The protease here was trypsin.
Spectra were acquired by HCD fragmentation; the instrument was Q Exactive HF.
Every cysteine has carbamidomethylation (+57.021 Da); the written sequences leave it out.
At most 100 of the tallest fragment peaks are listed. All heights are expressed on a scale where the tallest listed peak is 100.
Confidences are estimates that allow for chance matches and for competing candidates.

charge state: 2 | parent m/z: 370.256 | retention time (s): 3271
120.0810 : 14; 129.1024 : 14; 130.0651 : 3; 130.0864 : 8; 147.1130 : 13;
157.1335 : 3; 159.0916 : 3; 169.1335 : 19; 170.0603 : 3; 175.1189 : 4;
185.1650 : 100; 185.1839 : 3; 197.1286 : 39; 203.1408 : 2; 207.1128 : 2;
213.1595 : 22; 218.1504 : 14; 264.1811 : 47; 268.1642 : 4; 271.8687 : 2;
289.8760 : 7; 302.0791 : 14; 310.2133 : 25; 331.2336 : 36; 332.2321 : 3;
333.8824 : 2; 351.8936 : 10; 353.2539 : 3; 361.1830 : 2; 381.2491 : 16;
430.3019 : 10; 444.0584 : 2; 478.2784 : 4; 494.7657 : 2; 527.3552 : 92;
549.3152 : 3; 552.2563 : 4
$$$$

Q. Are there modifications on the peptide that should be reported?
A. Nope.

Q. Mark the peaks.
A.
- y1, 147.1130
- y2, 218.1504
- y3, 331.2336
- y4, 430.3019
- y5, 527.3552
- y5++, 264.1811
- b2, 213.1595
- b3, 310.2133
- y1-H2O, 129.1024
- y1-NH3, 130.0864
- a2, 185.1650
- internal VP-CO, 169.1335
- internal VP, 197.1286
- internal PVIA, 381.2491

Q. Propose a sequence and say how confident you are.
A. LVPVIAK 99%

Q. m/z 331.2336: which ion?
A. The peak at m/z 331.2336 is assigned to y3, which represents the last 3 residues (IAK), charge 1+.

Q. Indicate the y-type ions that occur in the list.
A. y1, y2, y3, y4 and y5.